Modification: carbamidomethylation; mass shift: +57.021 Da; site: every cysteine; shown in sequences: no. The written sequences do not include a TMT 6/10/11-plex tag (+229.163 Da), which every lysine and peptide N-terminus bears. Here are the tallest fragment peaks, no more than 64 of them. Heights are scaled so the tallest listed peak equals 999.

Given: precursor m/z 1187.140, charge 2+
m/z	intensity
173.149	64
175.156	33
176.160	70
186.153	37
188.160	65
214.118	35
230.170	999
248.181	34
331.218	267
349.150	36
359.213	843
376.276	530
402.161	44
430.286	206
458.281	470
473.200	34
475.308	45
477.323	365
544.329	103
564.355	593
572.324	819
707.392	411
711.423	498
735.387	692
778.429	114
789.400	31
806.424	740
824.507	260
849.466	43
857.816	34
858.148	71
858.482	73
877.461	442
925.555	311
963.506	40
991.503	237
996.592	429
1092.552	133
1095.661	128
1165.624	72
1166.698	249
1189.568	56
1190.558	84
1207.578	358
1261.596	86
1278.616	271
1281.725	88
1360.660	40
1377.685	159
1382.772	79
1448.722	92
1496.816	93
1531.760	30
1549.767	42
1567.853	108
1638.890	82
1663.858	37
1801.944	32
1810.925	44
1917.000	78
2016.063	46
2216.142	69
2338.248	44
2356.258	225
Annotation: 376.28 -> y1 +K, 477.32 -> y2 +T, 564.36 -> y3 +S, 711.42 -> y4 +F, 824.51 -> y5 +L, 925.56 -> y6 +T, 996.59 -> y7 +A, 1095.66 -> y8 +V, 1166.70 -> y9 +A, 1281.73 -> y10 +D, 1382.77 -> y11 +T, 1496.82 -> y12 +N, 1567.85 -> y13 +A, 1638.89 -> y14 +A, 1801.94 -> y15 +Y, 359.21 -> b1 +E, 458.28 -> b2 +V, 572.32 -> b3 +N, 735.39 -> b4 +Y, 806.42 -> b5 +A, 877.46 -> b6 +A, 991.50 -> b7 +N, 1092.55 -> b8 +T, 1207.58 -> b9 +D, 1278.62 -> b10 +A, 1377.69 -> b11 +V, 1448.72 -> b12 +A, 1549.77 -> b13 +T, 789.40 -> b5-NH3, 1189.57 -> b9-H2O, 1190.56 -> b9-NH3, 1261.60 -> b10-NH3, 1360.66 -> b11-NH3, 1531.76 -> b13-H2O, 331.22 -> a1, 430.29 -> a2, 544.33 -> a3, 707.39 -> a4, 778.43 -> a5, 849.47 -> a6, 963.51 -> a7, 214.12 -> internal VN, 349.15 -> internal NYA, 402.16 -> internal ANTD, 230.17 -> tag ion
First choice: EVNYAANTDAVATLFSTK
Conf.: very strong
Other candidates: -
Elemental formula: C100[13C]8H171N23[15N]2O34
Calculated mass: 2372.2629 Da
Cleavages seen: 17 of 17
Precursor neutral mass: 2372.265 Da
Order not fixed by the main ion series: none

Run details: The material is from Staphylococcus aureus. The sample: tmt mix: ticagrelor doses and temperatures (2D thermal proteome profiling). Digestion of the proteins employed trypsin. Spectra from Q Exactive.